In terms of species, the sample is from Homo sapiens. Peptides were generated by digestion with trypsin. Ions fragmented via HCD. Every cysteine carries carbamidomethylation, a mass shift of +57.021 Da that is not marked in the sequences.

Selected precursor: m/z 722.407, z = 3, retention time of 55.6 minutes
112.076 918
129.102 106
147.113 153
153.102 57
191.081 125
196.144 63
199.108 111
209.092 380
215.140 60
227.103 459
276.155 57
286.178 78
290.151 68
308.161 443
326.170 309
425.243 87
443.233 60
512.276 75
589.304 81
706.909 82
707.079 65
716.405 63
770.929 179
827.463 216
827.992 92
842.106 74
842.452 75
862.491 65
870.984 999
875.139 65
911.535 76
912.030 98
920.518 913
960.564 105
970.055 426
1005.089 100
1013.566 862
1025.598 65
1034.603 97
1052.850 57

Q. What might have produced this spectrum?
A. [Acetyl]-PSVVSLQNLIVRDIANQEK [secure]

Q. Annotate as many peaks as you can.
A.
  147.113 y1
  276.155 y2
  589.304 y5
  706.909 y12^2
  770.929 y13^2
  827.463 y14^2
  870.984 y15^2
  920.518 y16^2
  970.055 y17^2
  1013.566 y18^2
  227.103 b2
  326.170 b3
  425.243 b4
  512.276 b5
  129.102 y1-18
  209.092 b2-18
  308.161 b3-18
  112.076 a1
  199.108 a2
  716.405 precursor-18^3
  286.178 internal SVV

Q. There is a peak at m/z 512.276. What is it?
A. The ion b5 accounts for m/z 512.276: the first 5 residues (PSVVS), charge 1+.

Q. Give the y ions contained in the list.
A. y1, y2, y5, y12, y13, y14, y15, y16, y17 and y18.

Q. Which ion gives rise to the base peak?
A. The ion y15^2 accounts for m/z 870.984: the last 15 residues (SLQNLIVRDIANQEK), charge 2+.